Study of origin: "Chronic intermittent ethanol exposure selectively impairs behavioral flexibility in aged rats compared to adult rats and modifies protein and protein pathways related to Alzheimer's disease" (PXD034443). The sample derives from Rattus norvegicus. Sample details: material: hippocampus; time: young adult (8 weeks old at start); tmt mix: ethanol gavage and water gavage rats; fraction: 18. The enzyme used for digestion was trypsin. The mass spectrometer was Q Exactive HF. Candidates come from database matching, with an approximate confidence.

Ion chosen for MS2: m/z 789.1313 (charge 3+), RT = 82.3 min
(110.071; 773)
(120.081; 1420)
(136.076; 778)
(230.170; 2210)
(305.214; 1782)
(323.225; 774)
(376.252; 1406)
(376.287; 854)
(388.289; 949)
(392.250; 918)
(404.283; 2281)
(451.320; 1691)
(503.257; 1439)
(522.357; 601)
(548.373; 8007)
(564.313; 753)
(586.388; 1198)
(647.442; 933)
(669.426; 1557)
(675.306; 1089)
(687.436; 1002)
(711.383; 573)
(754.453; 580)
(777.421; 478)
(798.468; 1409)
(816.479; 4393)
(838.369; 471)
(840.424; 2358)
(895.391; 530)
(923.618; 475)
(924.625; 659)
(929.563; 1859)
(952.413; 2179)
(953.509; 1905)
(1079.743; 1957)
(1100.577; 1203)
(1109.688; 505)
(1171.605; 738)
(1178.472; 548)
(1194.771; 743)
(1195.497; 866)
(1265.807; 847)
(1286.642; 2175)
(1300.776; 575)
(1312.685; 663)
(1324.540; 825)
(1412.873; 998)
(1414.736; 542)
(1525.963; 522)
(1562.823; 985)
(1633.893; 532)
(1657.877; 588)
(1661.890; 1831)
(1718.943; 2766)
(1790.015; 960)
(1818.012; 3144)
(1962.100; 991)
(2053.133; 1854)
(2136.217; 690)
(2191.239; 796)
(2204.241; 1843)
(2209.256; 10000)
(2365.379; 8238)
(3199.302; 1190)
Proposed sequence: [+304.2071]-VC[+57.0215]FELFADK[+304.2071]VPK[+304.2071] (almost certain, 99%)
PTMs: a TMTpro tag on the N-terminus, carbamidomethylation on C2, a TMTpro tag on K9 and a TMTpro tag on K12
Theoretical neutral mass: 2364.3697 Da
Precursor error: +1.0 ppm
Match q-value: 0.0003
Peak labels:
- 120.081: immonium F
- 305.214: intact tag
- 376.287: a1
- 404.283: b1
- 451.320: y1
- 548.373: y2
- 564.313: b2
- 647.442: y3
- 711.383: b3
- 840.424: b4
- 953.509: b5
- 1079.743: y4
- 1100.577: b6
- 1171.605: b7
- 1194.771: y5
- 1265.807: y6
- 1286.642: b8
- 1412.873: y7
- 1525.963: y8
- 1718.943: b9
- 1790.015: a10
- 1818.012: b10
- 1962.100: y11
- 2365.379: precursor